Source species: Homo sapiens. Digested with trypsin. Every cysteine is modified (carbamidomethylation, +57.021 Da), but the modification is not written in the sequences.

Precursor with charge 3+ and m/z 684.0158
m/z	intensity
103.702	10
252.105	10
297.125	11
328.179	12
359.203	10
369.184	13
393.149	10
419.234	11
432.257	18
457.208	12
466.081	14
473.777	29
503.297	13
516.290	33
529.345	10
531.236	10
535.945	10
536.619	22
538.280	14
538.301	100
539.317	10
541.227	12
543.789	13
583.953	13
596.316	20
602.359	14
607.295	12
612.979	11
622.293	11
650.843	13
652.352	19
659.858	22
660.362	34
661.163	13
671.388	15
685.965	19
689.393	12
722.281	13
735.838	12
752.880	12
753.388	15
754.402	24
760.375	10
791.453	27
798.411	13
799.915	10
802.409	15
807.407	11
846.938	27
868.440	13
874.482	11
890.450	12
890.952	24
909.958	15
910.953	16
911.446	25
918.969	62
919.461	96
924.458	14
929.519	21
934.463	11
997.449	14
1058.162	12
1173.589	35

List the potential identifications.
  NVGSSTGEKN[Deamidated]ERTSVAGTVR [very strong, 98%]

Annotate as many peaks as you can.
y4 = 432.257 | y9^2 = 473.777 | y5 = 503.297 | y10^2 = 538.301 | y6 = 602.359 | y18^3 = 612.979 | b12-NH3^2 = 622.293 | y12-H2O^2 = 650.843 | y12^2 = 659.858 | y12^2 M+1 = 660.362 | y7-H2O = 671.388 | y7 = 689.393 | y14^2 = 752.880 | y14^2 M+1 = 753.388 | y16^2 = 846.938 | y17^2 = 890.450 | y17^2 M+1 = 890.952 | y18-H2O^2 = 909.958 | y18^2 = 918.969 | y9-NH3 = 929.519 | y11-NH3 = 1173.589